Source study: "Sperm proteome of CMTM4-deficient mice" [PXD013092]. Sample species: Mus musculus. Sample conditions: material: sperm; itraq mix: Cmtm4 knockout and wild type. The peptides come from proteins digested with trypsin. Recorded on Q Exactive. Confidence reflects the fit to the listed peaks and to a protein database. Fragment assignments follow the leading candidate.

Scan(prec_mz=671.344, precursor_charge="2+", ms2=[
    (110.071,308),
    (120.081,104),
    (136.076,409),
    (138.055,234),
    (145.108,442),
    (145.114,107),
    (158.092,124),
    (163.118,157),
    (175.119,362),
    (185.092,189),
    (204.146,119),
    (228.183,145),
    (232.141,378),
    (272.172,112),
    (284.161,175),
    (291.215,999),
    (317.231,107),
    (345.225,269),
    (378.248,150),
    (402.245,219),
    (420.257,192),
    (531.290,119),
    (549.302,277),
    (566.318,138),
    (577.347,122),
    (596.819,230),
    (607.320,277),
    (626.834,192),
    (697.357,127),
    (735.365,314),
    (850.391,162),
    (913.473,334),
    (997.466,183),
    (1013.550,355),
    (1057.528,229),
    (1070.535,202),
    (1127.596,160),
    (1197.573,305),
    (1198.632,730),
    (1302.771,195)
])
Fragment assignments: {"291.215": "y1+", "420.257": "y2+", "549.302": "y3+", "735.365": "y5+", "850.391": "y6+", "997.466": "y7+", "232.141": "b1+", "345.225": "b2+", "607.320": "b4+", "402.245": "y2-H2O+", "531.290": "y3-H2O+", "204.146": "a1+", "317.231": "a2+", "120.081": "imm F", "145.108": "tag ion"}
Likeliest peptide: (+144.10)-SIFDADEEK(+144.10) (99%)
Chemical formula: C53[13C]6H92N12[15N]2O21 | Theoretical neutral mass: 1340.6703 Da | Share of listed intensity explained: 42% | Bond coverage: 7 of 8 | Taxon: Mus musculus | Residues whose order the peaks leave open: A5-D6